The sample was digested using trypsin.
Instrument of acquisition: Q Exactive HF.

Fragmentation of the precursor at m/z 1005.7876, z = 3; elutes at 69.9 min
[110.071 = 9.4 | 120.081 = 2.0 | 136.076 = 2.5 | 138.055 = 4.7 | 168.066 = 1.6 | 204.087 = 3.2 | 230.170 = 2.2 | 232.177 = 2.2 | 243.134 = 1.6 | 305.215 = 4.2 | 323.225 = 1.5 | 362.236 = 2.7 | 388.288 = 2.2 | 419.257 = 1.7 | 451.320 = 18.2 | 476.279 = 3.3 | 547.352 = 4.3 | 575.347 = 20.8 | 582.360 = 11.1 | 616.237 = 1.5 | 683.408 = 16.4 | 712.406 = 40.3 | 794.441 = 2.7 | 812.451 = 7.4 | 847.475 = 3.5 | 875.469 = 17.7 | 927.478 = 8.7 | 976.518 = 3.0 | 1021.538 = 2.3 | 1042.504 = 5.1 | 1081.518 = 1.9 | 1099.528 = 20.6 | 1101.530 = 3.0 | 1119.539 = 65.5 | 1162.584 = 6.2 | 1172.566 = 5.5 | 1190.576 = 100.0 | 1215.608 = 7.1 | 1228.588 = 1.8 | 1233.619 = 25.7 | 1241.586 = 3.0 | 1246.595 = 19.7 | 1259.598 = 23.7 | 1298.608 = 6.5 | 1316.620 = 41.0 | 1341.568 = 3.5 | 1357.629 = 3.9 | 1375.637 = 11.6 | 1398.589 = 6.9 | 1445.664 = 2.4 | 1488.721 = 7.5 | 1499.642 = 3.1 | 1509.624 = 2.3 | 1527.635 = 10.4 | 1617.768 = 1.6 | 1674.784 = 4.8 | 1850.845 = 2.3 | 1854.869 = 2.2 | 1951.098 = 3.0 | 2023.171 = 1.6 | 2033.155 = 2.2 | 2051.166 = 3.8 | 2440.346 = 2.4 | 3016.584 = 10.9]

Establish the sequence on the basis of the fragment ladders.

At charge 3+, a precursor m/z of 1005.7876 gives a neutral mass of 3014.341 Da.

Beginning at water plus a proton (19.018), read the y ions from the C-terminus:
y1 451.320: +432.302 = K(+304.21)
y2 582.360: +131.040 = M
y3 683.408: +101.048 = T
y4 812.451: +129.043 = E
y5 927.478: +115.027 = D
y6 1042.504: +115.026 = D
y7 1099.528: +57.024 = G
y8 1246.595: +147.067 = F
y9 1375.637: +129.042 = E
y10 1488.721: +113.084 = L/I
y11 1617.768: +129.047 = E
y12 1674.784: +57.016 = G
From the final y ion to the full peptide (MH+): 1340.56 = residues not identified by this step

b series, N-terminal end first, starting from the mass of a proton (1.007):
b1 362.236: +361.229 = G with the terminal +304.21
b2 419.257: +57.021 = G
b3 476.279: +57.022 = G
b4 575.347: +99.068 = V
b5 712.406: +137.059 = H
b6 875.469: +163.063 = Y
b8 1119.539: +244.070 = a gap (could be D + E, or M(+15.99) + P, in either order)
b9 1190.576: +71.037 = A
b10 1341.568: +150.992 = C(+47.98)
b11 1398.589: +57.021 = G
b12 1527.635: +129.046 = E

Together the steps give (+304.21)-GGGVHY(244.070 Da)AC(+47.98)GELEFGDDETMK(+304.21), with each open stretch written as its mass. Read L as L or I.

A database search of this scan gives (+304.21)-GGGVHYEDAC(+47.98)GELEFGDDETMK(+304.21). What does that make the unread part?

The gap of 244.070 is ED, calculated 244.070.
The whole peptide comes to 3014.341 Da, against 3014.341 measured.

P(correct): 0.90
Fragment ions: 451.320: y1, 582.360: y2, 683.408: y3, 812.451: y4, 927.478: y5, 1042.504: y6, 1099.528: y7, 1246.595: y8, 1375.637: y9, 1488.721: y10, 1617.768: y11, 1674.784: y12, 362.236: b1, 419.257: b2, 476.279: b3, 575.347: b4, 712.406: b5, 875.469: b6, 1119.539: b8, 1190.576: b9, 1341.568: b10, 1398.589: b11, 1527.635: b12, 794.441: y4-H2O, 1081.518: y7-H2O, 1228.588: y8-H2O, 1357.629: y9-H2O, 1101.530: b8-H2O, 1172.566: b9-H2O, 1509.624: b12-H2O, 547.352: a4, 847.475: a6, 1162.584: a9, 1499.642: a12, 243.134: internal EL, 110.071: imm H, 120.081: imm F, 136.076: imm Y, 305.215: whole tag